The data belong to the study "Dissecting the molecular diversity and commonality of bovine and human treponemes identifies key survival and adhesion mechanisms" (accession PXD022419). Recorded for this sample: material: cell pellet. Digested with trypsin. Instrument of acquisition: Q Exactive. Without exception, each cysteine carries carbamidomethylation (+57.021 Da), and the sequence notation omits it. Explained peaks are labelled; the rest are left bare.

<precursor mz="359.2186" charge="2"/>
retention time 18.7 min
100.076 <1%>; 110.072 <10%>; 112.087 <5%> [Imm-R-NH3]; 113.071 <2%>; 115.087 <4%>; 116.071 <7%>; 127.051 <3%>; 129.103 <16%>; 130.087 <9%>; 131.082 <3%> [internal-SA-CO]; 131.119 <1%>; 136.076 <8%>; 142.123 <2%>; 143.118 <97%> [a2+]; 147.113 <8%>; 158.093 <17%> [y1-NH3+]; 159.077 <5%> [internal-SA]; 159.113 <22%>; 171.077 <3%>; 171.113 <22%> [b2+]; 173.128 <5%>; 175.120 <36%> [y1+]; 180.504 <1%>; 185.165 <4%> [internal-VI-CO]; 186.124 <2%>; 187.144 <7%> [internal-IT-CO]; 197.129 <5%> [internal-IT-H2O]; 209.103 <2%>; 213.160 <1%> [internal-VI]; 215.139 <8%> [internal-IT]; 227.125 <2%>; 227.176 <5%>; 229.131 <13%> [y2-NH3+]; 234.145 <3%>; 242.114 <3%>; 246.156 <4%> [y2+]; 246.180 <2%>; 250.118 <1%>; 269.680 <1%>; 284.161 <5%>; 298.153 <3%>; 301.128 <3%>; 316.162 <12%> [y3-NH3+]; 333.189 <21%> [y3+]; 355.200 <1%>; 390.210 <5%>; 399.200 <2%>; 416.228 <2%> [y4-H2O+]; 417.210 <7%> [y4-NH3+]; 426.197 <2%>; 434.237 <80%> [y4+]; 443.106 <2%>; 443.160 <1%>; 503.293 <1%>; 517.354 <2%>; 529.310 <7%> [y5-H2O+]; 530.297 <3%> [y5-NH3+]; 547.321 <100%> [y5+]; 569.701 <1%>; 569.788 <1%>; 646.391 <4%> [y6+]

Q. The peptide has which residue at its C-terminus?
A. Arginine [R].

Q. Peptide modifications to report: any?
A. No, none to report.

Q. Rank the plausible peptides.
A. {"AVITSAR": "99%"}

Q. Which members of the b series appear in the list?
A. b2.

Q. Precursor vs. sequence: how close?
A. Compared with the calculated m/z (359.2163), the error amounts to +6.3 ppm.